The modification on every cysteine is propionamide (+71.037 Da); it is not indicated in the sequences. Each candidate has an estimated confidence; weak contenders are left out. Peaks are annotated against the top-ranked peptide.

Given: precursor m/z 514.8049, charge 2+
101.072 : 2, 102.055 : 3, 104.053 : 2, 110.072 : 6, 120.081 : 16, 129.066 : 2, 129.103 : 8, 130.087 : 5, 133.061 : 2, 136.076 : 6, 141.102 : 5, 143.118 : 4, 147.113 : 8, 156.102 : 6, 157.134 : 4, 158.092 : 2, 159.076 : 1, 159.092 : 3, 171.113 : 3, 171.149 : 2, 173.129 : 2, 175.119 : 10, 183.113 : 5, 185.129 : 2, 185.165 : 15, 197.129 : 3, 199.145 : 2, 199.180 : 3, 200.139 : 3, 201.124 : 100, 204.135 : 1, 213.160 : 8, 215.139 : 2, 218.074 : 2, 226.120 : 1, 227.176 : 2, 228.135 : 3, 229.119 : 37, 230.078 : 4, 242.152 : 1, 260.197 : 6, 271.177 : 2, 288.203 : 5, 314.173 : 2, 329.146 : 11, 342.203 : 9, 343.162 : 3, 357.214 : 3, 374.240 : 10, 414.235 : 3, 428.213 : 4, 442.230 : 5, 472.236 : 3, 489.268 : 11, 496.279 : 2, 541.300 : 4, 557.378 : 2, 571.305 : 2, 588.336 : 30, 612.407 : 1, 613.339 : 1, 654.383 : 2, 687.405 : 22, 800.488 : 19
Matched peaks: y1-H2O at 129.103 | y1-NH3 at 130.087 | y1 at 147.113 | int VV-CO at 171.149 | int LV-CO at 185.165 | int VV at 199.145 | int IL-CO at 199.180 | int NL-CO at 200.139 | a2 at 201.124 | int LV at 213.160 | int IL at 227.176 | int NL at 228.135 | b2 at 229.119 | int DN at 230.078 | y2 at 260.197 | int VVD at 314.173 | int VDN at 329.146 | b3 at 342.203 | int DNL at 343.162 | y3-NH3 at 357.214 | y3 at 374.240 | int VVDN at 428.213 | int VDNL at 442.230 | y4-NH3 at 472.236 | y4 at 489.268 | y5-NH3 at 571.305 | y5 at 588.336 | y6 at 687.405 | y7 at 800.488
Top candidate: DILVVDNLK
How sure: very strong
Mods: none
Formula: C46H81N11O15
Theoretical neutral mass: 1027.5914 Da
Precursor error: +3.8 ppm
Intensity explained: 74%
Bonds covered: 7 of 8
Observed mass: 1027.595 Da

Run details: Cleavage enzyme: trypsin. Measurements were performed with Q Exactive as the instrument.